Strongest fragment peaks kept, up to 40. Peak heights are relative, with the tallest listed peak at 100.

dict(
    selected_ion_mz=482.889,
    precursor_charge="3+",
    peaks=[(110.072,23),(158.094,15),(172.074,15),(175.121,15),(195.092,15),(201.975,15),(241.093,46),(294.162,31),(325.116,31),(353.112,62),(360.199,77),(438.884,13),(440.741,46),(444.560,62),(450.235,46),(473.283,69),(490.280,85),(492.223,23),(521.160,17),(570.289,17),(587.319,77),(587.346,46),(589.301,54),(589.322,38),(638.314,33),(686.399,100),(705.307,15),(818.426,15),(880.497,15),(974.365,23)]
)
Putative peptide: GNS[Phospho]EVGHVNLGAGR - confident, 99%
Elemental formula: C55H92N21O23P
Cleavages seen: 8 of 13
Source protein: 2,3-bisphosphoglycerate-independent phosphoglycerate mutase (gpmI, Q8XDE9)
Location: 62-75
Protein's organism: Escherichia coli
Order not fixed by the main ion series: G1-N2, S3-E4, G6-H7, G11-G13
Annotation: 175.121 y1+ | 360.199 y4+ | 473.283 y5+ | 587.319 y6+ | 294.162 y6++ | 686.399 y7+ | 440.741 y9++ | 490.280 y10++ | 172.074 b2+ | 974.365 b9+ | 158.094 y1-NH3+ | 570.289 y6-NH3+ | 589.301 y12-H3PO4++ | 241.093 b3-H3PO4+ | 450.235 p-H3PO4+++ | 110.072 imm. H

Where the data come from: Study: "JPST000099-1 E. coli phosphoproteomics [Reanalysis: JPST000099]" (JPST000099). The specimen is from Escherichia coli. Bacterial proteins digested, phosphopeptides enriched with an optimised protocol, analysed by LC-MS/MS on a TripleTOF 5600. Sample conditions: extract: phosphopeptide enrichment. The peptides result from digestion with trypsin. Instrument | TripleTOF 5600.